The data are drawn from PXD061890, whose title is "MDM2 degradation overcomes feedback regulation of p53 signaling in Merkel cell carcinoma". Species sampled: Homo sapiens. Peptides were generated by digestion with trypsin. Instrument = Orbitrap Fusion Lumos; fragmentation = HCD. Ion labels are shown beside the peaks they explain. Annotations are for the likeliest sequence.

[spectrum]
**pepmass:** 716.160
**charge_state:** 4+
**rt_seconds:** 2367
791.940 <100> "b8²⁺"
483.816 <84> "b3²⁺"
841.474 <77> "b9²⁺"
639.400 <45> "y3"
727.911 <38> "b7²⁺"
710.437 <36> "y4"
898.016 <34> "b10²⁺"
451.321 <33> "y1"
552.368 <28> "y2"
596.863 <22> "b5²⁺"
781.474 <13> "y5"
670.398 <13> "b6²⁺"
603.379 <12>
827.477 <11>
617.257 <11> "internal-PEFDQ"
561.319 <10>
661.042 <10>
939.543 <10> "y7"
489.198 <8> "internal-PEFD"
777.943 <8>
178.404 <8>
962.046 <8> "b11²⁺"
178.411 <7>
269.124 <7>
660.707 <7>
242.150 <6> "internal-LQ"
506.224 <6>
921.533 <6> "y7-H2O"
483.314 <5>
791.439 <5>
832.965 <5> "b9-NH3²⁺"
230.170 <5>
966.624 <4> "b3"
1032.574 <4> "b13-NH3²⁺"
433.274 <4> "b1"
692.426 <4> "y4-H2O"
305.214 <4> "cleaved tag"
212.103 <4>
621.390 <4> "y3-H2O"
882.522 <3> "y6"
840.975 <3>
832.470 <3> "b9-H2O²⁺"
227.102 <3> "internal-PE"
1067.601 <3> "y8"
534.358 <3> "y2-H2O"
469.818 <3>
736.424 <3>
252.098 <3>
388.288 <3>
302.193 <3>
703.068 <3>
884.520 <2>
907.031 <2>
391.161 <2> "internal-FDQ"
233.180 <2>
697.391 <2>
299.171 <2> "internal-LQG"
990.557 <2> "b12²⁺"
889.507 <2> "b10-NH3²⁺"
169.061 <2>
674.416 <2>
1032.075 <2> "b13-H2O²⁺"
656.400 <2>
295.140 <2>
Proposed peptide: (tmtpro)-QTK(tmtpro)PEFDQVLQGTAASTK(tmtpro)
Conf.: very strong
PTMs: a TMTpro tag on the N-terminus, a TMTpro tag on K3 and a TMTpro tag on K18 | Theoretical neutral mass: 2860.6116 Da | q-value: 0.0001 | Protein: Exocyst complex component 7 (EXOC7, Q9UPT5) | Location: 441-458 | Observed mass: 2860.611 Da